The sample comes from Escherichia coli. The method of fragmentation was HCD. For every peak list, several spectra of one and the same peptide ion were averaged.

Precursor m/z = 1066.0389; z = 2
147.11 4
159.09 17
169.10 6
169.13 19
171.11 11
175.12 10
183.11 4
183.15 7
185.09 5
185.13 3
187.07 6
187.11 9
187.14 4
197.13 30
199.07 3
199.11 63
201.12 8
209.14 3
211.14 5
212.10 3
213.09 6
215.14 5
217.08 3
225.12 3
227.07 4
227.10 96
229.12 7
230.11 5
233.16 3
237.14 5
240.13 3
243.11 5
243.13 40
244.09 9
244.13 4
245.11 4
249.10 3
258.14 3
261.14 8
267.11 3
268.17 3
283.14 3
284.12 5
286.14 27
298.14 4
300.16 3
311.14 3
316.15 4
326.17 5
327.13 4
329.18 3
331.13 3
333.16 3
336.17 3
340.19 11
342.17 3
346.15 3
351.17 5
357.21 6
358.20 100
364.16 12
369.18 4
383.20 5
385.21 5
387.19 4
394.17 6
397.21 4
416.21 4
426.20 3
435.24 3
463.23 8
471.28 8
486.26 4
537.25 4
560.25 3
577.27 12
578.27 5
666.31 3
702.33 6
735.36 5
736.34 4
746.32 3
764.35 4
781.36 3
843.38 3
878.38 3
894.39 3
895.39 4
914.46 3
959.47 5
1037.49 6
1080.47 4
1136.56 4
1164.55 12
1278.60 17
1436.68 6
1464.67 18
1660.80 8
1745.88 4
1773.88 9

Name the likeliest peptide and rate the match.
AVDVTTDPEHVNWPVIPEL (very strong, 99%)

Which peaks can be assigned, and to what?
imm. W (159.09), b2 (171.11), y2-H2O (243.13), y2-H2O 13C (244.13), a3 (258.14), y2 (261.14), b3 (286.14), internal-DVT-H2O (298.14), internal-DVT (316.15), y3-H2O (340.19), internal-PEH-H2O (346.15), internal-HVN (351.17), a4 (357.21), y3 (358.20), internal-PEH (364.16), b4 (385.21), internal-PEHV (463.23), y4 (471.28), b5 (486.26), internal-HVNW (537.25), internal-PEHVN (577.27), internal-PEHVN 13C (578.27), b7 (702.33), b14++ (781.36), y16-H2O++ (914.46), a11 (1136.56), b11 (1164.55), b12 (1278.60), a13 (1436.68), b13 (1464.67), b15 (1660.80), a16 (1745.88), b16 (1773.88)

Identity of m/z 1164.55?
Ion: b11. m/z: 1164.55. Corresponds to the first 11 residues (AVDVTTDPEHV), charge 1+.

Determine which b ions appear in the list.
b2, b3, b4, b5, b7, b11, b12, b13, b14, b15 and b16.

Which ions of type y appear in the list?
y2, y3 and y4.